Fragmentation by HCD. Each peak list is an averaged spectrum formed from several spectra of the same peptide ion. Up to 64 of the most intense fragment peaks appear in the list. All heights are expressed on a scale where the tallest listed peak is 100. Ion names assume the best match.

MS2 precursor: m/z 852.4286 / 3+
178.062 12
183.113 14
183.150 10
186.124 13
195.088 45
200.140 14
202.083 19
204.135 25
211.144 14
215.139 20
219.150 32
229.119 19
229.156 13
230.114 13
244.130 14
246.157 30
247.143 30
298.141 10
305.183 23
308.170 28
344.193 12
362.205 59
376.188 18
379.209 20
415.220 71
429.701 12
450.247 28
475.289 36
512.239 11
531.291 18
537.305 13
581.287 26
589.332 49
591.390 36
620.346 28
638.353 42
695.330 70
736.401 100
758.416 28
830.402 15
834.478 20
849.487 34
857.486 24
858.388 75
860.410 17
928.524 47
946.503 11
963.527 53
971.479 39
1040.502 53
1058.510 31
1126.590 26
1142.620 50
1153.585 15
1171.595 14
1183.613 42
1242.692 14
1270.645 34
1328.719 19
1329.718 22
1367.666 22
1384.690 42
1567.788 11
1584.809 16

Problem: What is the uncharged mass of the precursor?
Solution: 2554.264 Da = 3 × (m/z − 1.00728).

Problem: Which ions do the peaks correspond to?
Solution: 186.124 = y2-H2O; 195.088 = b2; 202.083 = int NS; 204.135 = y2; 305.183 = y3; 308.170 = b3; 344.193 = y4-H2O; 362.205 = y4; 379.209 = b4; 429.701 = b8++; 450.247 = b5; 475.289 = y5; 581.287 = b6; 589.332 = y6; 695.330 = b7; 736.401 = y7; 830.402 = a8; 849.487 = y8; 858.388 = b8; 946.503 = y9-NH3; 963.527 = y9; 971.479 = b9; 1040.502 = b10-H2O; 1058.510 = b10; 1126.590 = y10; 1153.585 = b11-H2O; 1171.595 = b11; 1183.613 = y11; 1270.645 = y12; 1367.666 = y13-NH3; 1384.690 = y13; 1567.788 = y15-NH3; 1584.809 = y15

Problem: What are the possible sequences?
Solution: GHLAAMNYLSINSGYNIFNLGTGK
ID confidence: near certain, 99%

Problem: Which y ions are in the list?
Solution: y2, y3, y4, y5, y6, y7, y8, y9, y10, y11, y12, y13 and y15.

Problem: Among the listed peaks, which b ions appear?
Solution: b2, b3, b4, b5, b6, b7, b8, b9, b10 and b11.